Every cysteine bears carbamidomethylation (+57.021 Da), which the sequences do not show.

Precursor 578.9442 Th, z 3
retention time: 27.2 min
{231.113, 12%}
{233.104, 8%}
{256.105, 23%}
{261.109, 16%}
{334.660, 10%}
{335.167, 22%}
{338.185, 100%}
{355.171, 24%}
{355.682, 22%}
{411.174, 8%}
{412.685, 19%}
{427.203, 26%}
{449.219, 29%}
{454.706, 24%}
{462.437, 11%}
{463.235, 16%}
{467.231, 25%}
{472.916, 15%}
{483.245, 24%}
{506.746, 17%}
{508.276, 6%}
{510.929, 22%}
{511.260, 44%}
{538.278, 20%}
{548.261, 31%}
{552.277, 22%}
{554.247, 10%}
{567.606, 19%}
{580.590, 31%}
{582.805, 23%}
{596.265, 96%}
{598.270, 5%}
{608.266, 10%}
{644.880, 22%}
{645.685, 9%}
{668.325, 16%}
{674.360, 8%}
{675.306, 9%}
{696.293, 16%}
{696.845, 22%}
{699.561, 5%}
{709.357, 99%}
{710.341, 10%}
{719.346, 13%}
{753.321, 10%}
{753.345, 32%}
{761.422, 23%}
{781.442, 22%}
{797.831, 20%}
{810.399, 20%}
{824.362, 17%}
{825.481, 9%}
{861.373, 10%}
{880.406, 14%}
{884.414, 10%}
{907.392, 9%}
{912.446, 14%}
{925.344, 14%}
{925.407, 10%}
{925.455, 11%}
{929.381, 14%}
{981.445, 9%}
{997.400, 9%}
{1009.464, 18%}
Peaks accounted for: {"338.19": "y2", "412.69": "b8^2+", "449.22": "y3-H2O", "467.23": "y3", "511.26": "y9-H2O^2+", "596.27": "y4", "709.36": "y5", "753.35": "b7", "810.40": "y6", "824.36": "b8", "907.39": "b9-H2O", "925.41": "b9"}
ID: GELHCVGATTLEEYR, confident, 99%
Elemental formula: C73H115N21O26S | Theoretical neutral mass: 1733.8043 Da | Precursor error: +3.7 ppm | Matched intensity: 38% | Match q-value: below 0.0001 | Taxon: Brucella abortus

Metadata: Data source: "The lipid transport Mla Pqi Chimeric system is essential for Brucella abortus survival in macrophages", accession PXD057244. The sample material stems from Brucella abortus. Peptides were produced with trypsin as the protease. Instrument for these spectra: timsTOF Pro.